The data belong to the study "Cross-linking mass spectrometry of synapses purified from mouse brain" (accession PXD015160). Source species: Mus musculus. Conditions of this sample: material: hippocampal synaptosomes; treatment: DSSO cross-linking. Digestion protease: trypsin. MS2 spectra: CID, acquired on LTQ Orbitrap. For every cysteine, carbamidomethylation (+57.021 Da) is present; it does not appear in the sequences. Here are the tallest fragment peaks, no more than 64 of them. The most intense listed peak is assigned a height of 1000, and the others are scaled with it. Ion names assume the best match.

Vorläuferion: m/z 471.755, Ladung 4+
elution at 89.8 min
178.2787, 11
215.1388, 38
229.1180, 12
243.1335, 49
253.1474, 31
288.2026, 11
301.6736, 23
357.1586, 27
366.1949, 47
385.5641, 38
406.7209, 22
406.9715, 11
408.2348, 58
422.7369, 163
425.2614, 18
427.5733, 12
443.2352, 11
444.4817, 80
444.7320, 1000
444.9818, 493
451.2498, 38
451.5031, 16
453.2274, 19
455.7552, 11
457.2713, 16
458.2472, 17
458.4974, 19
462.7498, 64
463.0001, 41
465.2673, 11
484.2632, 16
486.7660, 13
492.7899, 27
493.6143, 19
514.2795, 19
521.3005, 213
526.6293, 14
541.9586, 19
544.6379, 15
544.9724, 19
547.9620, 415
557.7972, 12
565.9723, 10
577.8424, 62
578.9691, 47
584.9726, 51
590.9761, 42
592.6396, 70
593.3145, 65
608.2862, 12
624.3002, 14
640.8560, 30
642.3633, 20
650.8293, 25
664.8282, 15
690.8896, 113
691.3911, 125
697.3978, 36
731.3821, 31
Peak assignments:
y2: 288.20
y3: 425.26
y11(2+): 640.86
y11(3+): 427.57
y12(2+): 697.40
y12(3+): 465.27
y13(3+): 514.28
y14(3+): 547.96
y15(3+): 590.98
b2: 243.13
y3-17: 408.23
b11-18(2+): 608.29
b12-18(2+): 664.83
a2: 215.14
precursor-64(4+): 455.76
Match: LETM[+15.9949]LGSAREEILHLR (confidence 90%)
Modified residues: oxidation on M4; Molecular formula: C80H138N24O26S; Theoretical neutral mass: 1882.9935 Da; Cleavages seen: 7 of 15; Protein match: Huntingtin-associated protein 1 (Hap1, O35668); Stretches of unproven order: G6-L13, L15-R16